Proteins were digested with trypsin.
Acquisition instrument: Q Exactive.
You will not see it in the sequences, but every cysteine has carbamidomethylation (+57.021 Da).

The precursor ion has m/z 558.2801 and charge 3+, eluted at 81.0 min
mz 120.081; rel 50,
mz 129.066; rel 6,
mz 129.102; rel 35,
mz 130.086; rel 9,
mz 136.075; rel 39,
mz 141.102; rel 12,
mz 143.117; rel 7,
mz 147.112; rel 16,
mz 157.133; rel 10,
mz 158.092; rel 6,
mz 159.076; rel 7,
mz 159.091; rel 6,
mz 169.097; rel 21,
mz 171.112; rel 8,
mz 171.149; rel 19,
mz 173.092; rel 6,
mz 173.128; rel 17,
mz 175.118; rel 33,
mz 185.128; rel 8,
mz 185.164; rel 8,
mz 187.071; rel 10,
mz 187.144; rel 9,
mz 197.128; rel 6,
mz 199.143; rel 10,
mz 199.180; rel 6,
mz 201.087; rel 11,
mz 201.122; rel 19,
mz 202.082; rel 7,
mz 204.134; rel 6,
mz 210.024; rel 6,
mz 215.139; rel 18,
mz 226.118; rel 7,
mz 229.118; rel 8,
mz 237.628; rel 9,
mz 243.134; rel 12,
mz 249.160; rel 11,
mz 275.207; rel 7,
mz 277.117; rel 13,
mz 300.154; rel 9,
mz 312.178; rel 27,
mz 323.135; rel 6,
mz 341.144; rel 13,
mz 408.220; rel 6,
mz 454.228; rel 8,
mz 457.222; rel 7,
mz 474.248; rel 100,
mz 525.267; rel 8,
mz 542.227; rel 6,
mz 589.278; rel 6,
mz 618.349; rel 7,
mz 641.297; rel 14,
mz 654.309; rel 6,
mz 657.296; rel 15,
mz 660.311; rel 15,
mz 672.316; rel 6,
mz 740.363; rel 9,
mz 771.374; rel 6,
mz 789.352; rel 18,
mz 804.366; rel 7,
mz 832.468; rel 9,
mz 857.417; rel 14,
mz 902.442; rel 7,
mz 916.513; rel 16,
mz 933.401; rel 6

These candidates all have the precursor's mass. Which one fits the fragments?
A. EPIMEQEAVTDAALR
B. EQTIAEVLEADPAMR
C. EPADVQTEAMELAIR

It is B, EQTIAEVLEADPAMR. Matched b and y ions by option: 1 for A, 8 for B and 1 for C.

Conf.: 0.99
Assignments:
175.118,y1
474.248,y4
237.628,y4^2+
589.278,y5
660.311,y6
789.352,y7
902.442,y8
672.316,b6
158.092,y1-17
457.222,y4-17
229.118,y4-17^2+
341.144,b3-18
454.228,b4-18
525.267,b5-18
654.309,b6-18
300.154,int AEV